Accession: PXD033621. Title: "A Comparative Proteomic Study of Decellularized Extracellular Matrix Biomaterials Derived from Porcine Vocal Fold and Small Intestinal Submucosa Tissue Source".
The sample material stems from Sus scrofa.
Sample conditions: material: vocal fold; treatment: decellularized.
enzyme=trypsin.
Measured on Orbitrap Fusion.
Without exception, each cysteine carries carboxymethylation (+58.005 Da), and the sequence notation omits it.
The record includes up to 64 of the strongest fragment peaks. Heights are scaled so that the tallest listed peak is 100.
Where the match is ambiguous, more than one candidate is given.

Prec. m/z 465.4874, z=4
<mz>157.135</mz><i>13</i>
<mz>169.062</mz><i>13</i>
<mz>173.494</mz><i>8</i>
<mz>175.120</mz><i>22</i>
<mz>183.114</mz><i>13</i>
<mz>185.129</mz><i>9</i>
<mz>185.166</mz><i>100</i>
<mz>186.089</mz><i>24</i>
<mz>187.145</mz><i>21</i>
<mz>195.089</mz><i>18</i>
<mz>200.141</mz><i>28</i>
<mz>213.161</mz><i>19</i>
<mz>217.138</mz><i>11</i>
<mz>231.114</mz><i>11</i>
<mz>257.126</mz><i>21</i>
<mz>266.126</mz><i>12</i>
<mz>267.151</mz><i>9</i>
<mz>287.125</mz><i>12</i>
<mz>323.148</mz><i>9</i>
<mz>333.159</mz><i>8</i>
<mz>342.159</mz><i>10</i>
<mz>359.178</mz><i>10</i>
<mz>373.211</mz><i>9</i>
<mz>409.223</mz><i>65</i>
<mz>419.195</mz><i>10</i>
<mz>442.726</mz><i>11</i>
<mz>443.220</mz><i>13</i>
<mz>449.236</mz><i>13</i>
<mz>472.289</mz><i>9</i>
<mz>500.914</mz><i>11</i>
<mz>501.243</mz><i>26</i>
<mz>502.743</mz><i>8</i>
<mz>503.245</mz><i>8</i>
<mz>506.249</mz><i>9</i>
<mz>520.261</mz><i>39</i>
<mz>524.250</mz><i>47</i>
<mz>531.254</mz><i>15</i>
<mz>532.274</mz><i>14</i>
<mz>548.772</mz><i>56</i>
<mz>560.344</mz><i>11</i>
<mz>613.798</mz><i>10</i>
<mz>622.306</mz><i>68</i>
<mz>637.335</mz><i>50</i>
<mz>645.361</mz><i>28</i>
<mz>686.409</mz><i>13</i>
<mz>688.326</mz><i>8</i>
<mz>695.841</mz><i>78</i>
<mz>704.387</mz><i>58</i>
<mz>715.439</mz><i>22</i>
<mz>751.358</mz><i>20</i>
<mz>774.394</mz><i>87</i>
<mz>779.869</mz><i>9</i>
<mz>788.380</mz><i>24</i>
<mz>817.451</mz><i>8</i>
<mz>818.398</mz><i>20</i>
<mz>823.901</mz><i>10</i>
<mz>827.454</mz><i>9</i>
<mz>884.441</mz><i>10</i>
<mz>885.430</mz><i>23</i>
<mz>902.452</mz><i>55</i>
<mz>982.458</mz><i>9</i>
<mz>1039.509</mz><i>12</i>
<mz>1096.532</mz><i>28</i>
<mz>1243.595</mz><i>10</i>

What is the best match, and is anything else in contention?
VIAGQFFGHQHLDSFR (prob. 99%)

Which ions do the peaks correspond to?
175.120 -> y1 +R, 409.223 -> y3 +SF, 524.250 -> y4 +D, 637.335 -> y5 +L, 774.394 -> y6 +H, 902.452 -> y7 +Q, 1039.509 -> y8 +H, 520.261 -> y8 2+, 1096.532 -> y9 +G, 548.772 -> y9 2+, 1243.595 -> y10 +F, 622.306 -> y10 2+, 695.841 -> y11 2+ +F, 788.380 -> y13 2+ +GQ, 823.901 -> y14 2+ +A, 213.161 -> b2 +VI, 884.441 -> y7-H2O, 885.430 -> y7-NH3, 442.726 -> y7-H2O 2+, 443.220 -> y7-NH3 2+, 613.798 -> y10-NH3 2+, 751.358 -> y12-NH3 2+, 779.869 -> y13-NH3 2+, 185.166 -> a2, 157.135 -> IA-CO internal, 185.129 -> IA internal, 186.089 -> GQ internal, 195.089 -> GH internal, 257.126 -> AGQ internal, 266.126 -> HQ internal, 323.148 -> GHQ internal, 333.159 -> GQF internal, 342.159 -> FGH internal

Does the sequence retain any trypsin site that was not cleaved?
No.

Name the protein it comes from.
Acid sphingomyelinase-like phosphodiesterase (A0A480YIE4), residues 285 to 300 (not unique: other genes encoding it, 24).